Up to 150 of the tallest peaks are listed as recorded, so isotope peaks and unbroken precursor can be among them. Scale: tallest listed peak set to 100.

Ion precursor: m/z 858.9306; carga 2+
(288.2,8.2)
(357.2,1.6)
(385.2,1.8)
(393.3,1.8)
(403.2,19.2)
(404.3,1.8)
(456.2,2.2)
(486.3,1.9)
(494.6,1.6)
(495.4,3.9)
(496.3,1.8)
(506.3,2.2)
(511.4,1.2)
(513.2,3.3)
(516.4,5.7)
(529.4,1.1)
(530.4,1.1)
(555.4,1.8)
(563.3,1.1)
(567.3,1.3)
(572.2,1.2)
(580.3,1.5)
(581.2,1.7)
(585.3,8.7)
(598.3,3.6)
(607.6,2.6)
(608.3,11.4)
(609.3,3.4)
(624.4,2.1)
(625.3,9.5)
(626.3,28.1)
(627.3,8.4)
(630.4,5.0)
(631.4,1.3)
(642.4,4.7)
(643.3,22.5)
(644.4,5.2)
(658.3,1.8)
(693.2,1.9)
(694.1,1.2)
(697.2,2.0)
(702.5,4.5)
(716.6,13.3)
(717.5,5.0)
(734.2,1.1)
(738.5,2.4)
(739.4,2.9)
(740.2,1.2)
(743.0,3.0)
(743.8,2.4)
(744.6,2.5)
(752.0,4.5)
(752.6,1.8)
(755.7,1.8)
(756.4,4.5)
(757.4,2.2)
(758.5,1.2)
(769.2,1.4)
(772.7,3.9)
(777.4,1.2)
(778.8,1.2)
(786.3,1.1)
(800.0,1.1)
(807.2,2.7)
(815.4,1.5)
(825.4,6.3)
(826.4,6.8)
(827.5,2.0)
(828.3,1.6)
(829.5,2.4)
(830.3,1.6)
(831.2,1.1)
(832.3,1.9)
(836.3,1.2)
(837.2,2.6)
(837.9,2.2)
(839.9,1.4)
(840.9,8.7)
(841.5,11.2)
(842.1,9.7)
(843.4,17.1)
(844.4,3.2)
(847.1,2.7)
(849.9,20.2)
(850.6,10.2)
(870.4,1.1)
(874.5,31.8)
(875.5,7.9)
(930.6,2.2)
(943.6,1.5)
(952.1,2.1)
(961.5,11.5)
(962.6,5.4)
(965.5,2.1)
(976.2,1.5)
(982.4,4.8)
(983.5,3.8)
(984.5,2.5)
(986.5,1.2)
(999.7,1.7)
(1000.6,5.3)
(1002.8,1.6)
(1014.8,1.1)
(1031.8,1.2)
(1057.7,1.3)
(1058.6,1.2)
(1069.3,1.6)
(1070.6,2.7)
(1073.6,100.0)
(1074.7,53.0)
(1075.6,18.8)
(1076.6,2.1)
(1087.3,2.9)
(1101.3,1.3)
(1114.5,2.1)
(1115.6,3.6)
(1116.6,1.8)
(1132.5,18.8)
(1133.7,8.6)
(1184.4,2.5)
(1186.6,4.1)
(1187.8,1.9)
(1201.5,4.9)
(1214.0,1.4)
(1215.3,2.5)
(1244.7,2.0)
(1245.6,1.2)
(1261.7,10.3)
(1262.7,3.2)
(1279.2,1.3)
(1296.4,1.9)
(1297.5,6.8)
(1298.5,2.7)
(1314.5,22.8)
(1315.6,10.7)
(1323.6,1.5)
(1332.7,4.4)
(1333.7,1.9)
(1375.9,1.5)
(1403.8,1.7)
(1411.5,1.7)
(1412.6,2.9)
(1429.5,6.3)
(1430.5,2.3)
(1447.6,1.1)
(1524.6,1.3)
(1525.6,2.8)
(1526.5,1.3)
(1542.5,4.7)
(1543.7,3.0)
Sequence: VDVAAEGNSPFNIDLR - 99%
Elemental formula: C74H117N21O26
Mass error: -0.7 ppm
Bonds covered: 11 of 15
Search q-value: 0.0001
Residues whose order the peaks leave open: V1-D2, V3-A4, P10-F11, L15-R16
Assignments:
288.2  y2
403.2  y3
404.3  y3 13C
456.2  b5
516.4  y4
585.3  b6
624.4  b7-18
625.3  b7-17
630.4  y5
631.4  y5 13C
642.4  b7
739.4  b8-17
740.2  b8-17 13C
752.0  y14(2+)
756.4  b8
757.4  b8 13C
825.4  b9-18
826.4  b9-17
827.5  b9-17 13C
843.4  b9
844.4  b9 13C
849.9  precursor-18(2+)
874.5  y7
875.5  y7 13C
961.5  y8
962.6  y8 13C
1070.6  b11-17
1114.5  y10-18
1115.6  y10-17
1116.6  y10-17 13C
1132.5  y10
1133.7  y10 13C
1201.5  b12
1244.7  y11-17
1245.6  y11-17 13C
1261.7  y11
1262.7  y11 13C
1314.5  b13
1315.6  b13 13C
1332.7  y12
1333.7  y12 13C
1412.6  b14-17

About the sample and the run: The study covers Bathymodiolus thermophilus and Bathymodiolus azoricus. Experimental condition: material: gill tissue. The digesting enzyme was trypsin. Fragment masses are of low resolution, good to about 0.5 m/z.